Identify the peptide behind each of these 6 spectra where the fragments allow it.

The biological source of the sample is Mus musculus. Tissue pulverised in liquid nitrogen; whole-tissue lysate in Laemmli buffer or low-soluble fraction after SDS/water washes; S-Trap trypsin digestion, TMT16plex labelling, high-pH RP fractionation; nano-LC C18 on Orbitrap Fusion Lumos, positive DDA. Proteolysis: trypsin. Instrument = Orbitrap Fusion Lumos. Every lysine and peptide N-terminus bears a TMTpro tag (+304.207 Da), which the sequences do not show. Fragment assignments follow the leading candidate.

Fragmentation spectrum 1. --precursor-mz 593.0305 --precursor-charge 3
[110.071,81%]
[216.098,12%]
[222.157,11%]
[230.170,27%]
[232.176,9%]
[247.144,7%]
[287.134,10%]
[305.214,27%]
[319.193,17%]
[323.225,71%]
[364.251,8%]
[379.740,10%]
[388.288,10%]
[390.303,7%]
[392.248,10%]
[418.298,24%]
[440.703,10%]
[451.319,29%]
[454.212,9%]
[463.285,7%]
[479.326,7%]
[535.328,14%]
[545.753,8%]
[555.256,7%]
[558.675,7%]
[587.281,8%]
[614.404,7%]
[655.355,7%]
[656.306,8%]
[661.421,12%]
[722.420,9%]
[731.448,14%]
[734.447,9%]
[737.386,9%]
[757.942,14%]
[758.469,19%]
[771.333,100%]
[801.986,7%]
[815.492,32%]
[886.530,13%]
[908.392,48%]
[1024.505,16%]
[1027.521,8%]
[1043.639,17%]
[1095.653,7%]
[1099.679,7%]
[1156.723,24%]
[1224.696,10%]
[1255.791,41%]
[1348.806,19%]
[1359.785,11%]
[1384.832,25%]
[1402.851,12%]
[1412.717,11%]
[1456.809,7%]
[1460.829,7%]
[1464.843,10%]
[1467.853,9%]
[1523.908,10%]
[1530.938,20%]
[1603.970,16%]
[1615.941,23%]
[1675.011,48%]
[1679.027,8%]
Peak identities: none
Best hit: no confident match
Observed mass: 1776.070 Da

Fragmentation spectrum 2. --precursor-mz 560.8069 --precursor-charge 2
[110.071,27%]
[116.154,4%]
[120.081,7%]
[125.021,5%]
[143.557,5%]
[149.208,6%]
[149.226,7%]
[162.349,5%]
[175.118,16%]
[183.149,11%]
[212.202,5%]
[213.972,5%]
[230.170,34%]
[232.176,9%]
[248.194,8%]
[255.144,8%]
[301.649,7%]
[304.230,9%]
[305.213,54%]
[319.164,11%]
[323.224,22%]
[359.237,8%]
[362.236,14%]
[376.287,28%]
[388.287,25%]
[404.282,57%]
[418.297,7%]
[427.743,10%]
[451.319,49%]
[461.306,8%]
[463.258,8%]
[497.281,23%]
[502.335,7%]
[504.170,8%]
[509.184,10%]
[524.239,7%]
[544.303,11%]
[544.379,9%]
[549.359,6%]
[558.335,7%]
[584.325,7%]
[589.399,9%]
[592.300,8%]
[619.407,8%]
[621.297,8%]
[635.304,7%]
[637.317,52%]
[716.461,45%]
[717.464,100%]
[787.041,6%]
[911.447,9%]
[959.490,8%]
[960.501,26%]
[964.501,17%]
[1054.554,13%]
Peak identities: none
Best hit: unidentified
Observed mass: 1119.599 Da

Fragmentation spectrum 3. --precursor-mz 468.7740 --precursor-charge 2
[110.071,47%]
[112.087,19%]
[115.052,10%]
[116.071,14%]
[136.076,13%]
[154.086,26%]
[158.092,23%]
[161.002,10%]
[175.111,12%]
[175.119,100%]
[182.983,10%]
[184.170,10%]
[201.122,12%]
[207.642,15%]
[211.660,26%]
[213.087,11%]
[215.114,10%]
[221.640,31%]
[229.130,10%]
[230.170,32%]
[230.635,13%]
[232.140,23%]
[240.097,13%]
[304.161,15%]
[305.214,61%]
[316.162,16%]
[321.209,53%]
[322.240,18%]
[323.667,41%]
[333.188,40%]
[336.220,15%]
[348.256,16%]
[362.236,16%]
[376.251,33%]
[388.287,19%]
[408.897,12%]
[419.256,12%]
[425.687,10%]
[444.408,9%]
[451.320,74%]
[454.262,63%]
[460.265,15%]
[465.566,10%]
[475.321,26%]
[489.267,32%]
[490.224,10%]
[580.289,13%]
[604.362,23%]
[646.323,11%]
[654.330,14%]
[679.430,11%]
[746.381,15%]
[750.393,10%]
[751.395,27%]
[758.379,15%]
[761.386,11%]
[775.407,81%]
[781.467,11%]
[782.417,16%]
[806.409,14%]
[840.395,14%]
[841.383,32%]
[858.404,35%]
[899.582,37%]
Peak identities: none
Best hit: no peptide assigned
Observed mass: 935.533 Da

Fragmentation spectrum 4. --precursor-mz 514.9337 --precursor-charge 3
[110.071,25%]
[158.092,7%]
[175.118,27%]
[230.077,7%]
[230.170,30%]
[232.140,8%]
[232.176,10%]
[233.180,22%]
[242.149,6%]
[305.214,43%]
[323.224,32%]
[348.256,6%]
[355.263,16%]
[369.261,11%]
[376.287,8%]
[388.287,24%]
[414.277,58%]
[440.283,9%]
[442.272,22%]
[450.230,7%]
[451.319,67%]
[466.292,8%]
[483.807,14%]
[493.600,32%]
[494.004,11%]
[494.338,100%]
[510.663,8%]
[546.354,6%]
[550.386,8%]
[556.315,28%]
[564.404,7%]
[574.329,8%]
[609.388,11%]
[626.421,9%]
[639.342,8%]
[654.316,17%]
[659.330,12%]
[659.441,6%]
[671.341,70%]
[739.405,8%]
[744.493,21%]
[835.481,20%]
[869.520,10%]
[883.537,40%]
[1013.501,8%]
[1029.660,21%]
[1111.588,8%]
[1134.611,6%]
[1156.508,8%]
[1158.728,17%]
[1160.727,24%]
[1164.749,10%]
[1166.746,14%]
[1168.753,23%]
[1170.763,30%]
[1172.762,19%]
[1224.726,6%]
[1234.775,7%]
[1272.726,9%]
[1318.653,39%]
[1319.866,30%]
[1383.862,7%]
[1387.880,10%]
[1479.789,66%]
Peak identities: none
Best hit: unassigned
Observed mass: 1541.779 Da

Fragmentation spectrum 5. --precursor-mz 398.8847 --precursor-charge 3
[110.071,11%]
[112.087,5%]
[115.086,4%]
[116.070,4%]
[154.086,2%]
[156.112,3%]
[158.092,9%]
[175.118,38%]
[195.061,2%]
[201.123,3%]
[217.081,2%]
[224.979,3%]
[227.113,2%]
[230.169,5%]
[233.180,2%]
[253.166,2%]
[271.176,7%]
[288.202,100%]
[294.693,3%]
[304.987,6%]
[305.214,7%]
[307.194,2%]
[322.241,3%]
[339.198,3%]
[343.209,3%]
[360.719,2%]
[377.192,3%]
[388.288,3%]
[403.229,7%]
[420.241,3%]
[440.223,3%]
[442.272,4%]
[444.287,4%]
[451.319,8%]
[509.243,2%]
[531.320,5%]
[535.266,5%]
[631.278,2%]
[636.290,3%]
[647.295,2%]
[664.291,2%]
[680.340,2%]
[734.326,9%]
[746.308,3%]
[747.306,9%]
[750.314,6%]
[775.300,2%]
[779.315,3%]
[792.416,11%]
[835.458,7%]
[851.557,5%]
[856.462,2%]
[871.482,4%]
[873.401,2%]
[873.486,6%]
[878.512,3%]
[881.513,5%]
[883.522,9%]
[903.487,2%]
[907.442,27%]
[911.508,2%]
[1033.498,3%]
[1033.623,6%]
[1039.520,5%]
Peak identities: 288.202 = y2; 175.118 = y1; 907.442 = b5; 792.416 = b4; 734.326 = y6; 158.092 = y1-NH3; 403.229 = y3; 305.214 = whole tag; 271.176 = y2-NH3; 112.087 = immonium R-NH3; 531.320 = b2-NH3; 339.198 = b3²⁺; 647.295 = y5; 217.081 = internal-SE
Best hit: RSEDDLR [90%]
Formula: C42[13C]7H84N14[15N]2O18
Calculated mass: 1193.6325 Da
Taxon: Mus musculus
Observed mass: 1193.632 Da

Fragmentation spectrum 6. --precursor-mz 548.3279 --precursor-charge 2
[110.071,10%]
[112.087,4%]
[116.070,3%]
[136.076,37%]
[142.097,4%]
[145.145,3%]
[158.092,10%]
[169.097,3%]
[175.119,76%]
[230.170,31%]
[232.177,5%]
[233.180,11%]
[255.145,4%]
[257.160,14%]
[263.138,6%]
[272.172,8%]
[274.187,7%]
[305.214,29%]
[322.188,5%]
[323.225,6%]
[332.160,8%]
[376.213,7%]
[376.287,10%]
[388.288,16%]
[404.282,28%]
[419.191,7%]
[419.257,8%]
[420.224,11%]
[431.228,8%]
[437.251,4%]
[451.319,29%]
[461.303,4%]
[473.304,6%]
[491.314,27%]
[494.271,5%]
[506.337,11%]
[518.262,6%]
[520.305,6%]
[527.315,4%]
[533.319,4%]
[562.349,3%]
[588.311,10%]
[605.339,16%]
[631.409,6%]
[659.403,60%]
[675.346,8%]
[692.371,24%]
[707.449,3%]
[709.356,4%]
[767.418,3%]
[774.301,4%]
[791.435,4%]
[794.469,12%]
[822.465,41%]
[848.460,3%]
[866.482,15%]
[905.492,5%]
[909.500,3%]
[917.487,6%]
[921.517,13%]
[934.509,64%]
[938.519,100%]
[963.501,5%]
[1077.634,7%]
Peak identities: 175.119 = y1; 659.403 = b4; 822.465 = b5; 136.076 = immonium Y; 305.214 = whole tag; 404.282 = b1; 491.314 = b2; 692.371 = y6; 605.339 = y5; 257.160 = y2-NH3; 794.469 = a5; 420.224 = y3-NH3; 588.311 = y5-NH3; 158.092 = y1-NH3; 376.287 = a1; 332.160 = internal-PAY; 675.346 = y6-NH3; 431.228 = internal-PAYV; 419.191 = internal-SPAY; 274.187 = y2; 631.409 = a4; 263.138 = internal-YV; 473.304 = b2-H2O; 112.087 = immonium R-NH3; 437.251 = y3; 169.097 = internal-PA
Best hit: VSPAYVR [70%]
Observed mass: 1094.641 Da